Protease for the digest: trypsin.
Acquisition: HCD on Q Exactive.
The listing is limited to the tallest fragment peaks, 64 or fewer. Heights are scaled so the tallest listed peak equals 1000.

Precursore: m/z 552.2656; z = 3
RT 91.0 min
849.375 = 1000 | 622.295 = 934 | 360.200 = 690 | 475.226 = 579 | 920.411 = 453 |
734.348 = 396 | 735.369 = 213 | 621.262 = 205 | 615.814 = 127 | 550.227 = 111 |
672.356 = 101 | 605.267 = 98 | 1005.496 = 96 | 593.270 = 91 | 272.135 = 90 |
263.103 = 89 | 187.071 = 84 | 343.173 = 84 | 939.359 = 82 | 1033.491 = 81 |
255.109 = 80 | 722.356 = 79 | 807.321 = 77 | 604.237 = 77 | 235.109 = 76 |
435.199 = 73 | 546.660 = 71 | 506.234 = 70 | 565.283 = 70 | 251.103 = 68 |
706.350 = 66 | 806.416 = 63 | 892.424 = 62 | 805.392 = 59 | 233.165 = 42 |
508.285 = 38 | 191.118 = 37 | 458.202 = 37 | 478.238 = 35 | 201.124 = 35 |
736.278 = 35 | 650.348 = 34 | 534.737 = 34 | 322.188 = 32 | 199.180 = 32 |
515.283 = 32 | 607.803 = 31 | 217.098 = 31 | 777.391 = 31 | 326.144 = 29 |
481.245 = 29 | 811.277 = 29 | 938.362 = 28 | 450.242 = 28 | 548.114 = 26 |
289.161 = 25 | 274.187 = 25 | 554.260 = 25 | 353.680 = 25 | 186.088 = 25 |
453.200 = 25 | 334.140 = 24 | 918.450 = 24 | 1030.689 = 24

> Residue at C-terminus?
Arginine, i.e. R.

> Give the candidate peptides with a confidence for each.
DYRDAIDALFDANR [confident, 99%]

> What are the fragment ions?
internal AN = 186.088; internal DA = 187.071; internal FD-CO = 235.109; a2 = 251.103; internal FD = 263.103; y2-NH3 = 272.135; y2 = 289.161; internal FDA = 334.140; y3-NH3 = 343.173; y3 = 360.200; b3 = 435.199; y4-NH3 = 458.202; y4 = 475.226; internal YRDA = 506.234; b4 = 550.227; a5 = 593.270; b5-NH3 = 604.237; y5-NH3 = 605.267; b5 = 621.262; y5 = 622.295; a6 = 706.350; b6 = 734.348; y7 = 806.416; b7 = 849.375; b8 = 920.411; a9 = 1005.496; b9 = 1033.491

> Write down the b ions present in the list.
b3, b4, b5, b6, b7, b8 and b9.

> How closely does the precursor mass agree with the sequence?
The mass error is +0.2 ppm, as the calculated m/z is 552.2655.